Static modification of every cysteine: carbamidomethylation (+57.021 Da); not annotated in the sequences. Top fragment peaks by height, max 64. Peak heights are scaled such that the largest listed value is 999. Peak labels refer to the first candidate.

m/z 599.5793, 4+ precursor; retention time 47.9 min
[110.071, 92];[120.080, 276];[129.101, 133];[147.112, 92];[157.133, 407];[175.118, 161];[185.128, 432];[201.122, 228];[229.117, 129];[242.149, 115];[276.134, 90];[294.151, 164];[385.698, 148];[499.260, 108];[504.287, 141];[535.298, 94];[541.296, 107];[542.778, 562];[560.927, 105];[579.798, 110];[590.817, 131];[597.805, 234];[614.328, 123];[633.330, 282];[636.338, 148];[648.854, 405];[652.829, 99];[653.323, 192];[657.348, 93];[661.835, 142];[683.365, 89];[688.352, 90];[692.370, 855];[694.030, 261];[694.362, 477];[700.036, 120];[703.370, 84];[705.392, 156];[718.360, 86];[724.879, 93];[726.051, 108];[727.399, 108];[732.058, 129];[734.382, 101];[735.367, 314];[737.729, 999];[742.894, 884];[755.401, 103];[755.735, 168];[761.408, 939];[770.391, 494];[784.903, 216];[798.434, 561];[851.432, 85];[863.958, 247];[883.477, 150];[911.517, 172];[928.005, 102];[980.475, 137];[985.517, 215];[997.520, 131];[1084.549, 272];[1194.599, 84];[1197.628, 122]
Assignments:
175.12	y1 +R
504.29	y4 +SNK
633.33	y5 +E
770.39	y6 +H
385.70	y6^2+
883.48	y7 +L
997.52	y8 +N
499.26	y8^2+
1084.55	y9 +S
542.78	y9^2+
1197.63	y10 +L
648.85	y11^2+ +V
692.37	y12^2+ +S
742.89	y13^2+ +T
863.96	y15^2+ +EI
928.01	y16^2+ +K
985.52	y17^2+ +D
657.35	y17^3+
700.04	y18^3+ +Q
737.73	y19^3+ +L
761.41	y20^3+ +A
185.13	b2 +IA
541.30	b5 +LQD
798.43	b7 +KE
911.52	b8 +I
683.37	y12-H2O^2+
734.38	y13-NH3^2+
157.13	a2
201.12	int LS
242.15	int LQ
110.07	immonium H
Suggested sequence: IALQDKEITSVLSNLHESNKR
Estimated confidence: 99%
Alternative assignments: none in contention
Modified residues: none; Calculated mass: 2394.2867 Da; Error: +0.6 ppm; Share of listed intensity explained: 66%; Backbone bonds with an ion: 18 of 20; From protein: Transcription regulatory protein SNF12 (SNF12, P53628); Taxon: Saccharomyces cerevisiae; Neutral mass: 2394.288 Da; Residues whose order the peaks leave open: S18-K20

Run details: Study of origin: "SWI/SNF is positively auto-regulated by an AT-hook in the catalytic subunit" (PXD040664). The material is from Saccharomyces cerevisiae. Sample conditions: material: purified SWI/SNF complex bound to nucleosomes; treatment: BS3 crosslinking; dose: 115 uM BS3; time: 2 h crosslinking. Proteins were cut into peptides with trypsin. Run on LTQ Orbitrap Elite, fragmented with HCD.